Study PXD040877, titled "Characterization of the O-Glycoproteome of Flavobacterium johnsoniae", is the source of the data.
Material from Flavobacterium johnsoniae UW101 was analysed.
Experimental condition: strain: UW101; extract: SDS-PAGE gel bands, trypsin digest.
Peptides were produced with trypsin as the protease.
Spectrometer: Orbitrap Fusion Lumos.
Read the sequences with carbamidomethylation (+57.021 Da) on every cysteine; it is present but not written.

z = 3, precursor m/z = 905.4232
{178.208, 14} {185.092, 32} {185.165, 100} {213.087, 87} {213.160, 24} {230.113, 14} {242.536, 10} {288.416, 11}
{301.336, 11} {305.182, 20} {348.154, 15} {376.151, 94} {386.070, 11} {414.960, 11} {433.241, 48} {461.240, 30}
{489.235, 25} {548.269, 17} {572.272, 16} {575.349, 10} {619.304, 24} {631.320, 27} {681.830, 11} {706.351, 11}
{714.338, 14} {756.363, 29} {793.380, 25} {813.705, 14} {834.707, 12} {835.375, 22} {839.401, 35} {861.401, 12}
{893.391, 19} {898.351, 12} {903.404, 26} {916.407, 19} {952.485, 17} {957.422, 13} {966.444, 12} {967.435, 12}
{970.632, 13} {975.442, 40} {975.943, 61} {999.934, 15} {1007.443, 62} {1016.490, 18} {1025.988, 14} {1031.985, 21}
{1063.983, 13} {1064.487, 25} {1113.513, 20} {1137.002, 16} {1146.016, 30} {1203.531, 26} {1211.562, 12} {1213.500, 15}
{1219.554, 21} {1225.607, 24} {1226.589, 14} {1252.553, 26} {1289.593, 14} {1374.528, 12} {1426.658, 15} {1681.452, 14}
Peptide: IVPDYLTQDNEHCLIM(+15.99)HADGAGTK - 99%
Intensity explained: 54%
Bonds covered: 13 of 23
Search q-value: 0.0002
Protein match: Phosphoribosylformylglycinamidine cyclo-ligase (Fjoh_2353, A5FHD4)
Precursor neutral mass: 2713.248 Da
Stretches of unproven order: I1-V2, P3-Y5, T7-D9, N10-E11, C13-L14, G20-A21, G22-K24
Ion assignments:
{178.208, 14} [n/a] {185.092, 32} [n/a] {185.165, 100} [a2] {213.087, 87} [n/a] {213.160, 24} [b2] {230.113, 14} [int(AGT)] {242.536, 10} [n/a] {288.416, 11} [n/a]
{301.336, 11} [n/a] {305.182, 20} [y3] {348.154, 15} [n/a] {376.151, 94} [int(PDY)] {386.070, 11} [n/a] {414.960, 11} [n/a] {433.241, 48} [y5] {461.240, 30} [n/a]
{489.235, 25} [int(PDYL)] {548.269, 17} [y6] {572.272, 16} [n/a] {575.349, 10} [n/a] {619.304, 24} [y7] {631.320, 27} [n/a] {681.830, 11} [n/a] {706.351, 11} [n/a]
{714.338, 14} [n/a] {756.363, 29} [y8] {793.380, 25} [n/a] {813.705, 14} [n/a] {834.707, 12} [y22(3+)] {835.375, 22} [y15(2+)] {839.401, 35} [y9-64] {861.401, 12} [n/a]
{893.391, 19} [n/a] {898.351, 12} [n/a] {903.404, 26} [y9] {916.407, 19} [n/a] {952.485, 17} [y10-64] {957.422, 13} [n/a] {966.444, 12} [n/a] {967.435, 12} [n/a]
{970.632, 13} [n/a] {975.442, 40} [y18-64(2+)] {975.943, 61} [y18-64(2+) 13C] {999.934, 15} [n/a] {1007.443, 62} [y18(2+)] {1016.490, 18} [y10] {1025.988, 14} [n/a] {1031.985, 21} [y19-64(2+)]
{1063.983, 13} [y19(2+)] {1064.487, 25} [y19(2+) 13C] {1113.513, 20} [n/a] {1137.002, 16} [y20-17(2+)] {1146.016, 30} [n/a] {1203.531, 26} [n/a] {1211.562, 12} [n/a] {1213.500, 15} [n/a]
{1219.554, 21} [n/a] {1225.607, 24} [y12-64] {1226.589, 14} [n/a] {1252.553, 26} [n/a] {1289.593, 14} [y12] {1374.528, 12} [n/a] {1426.658, 15} [y13] {1681.452, 14} [n/a]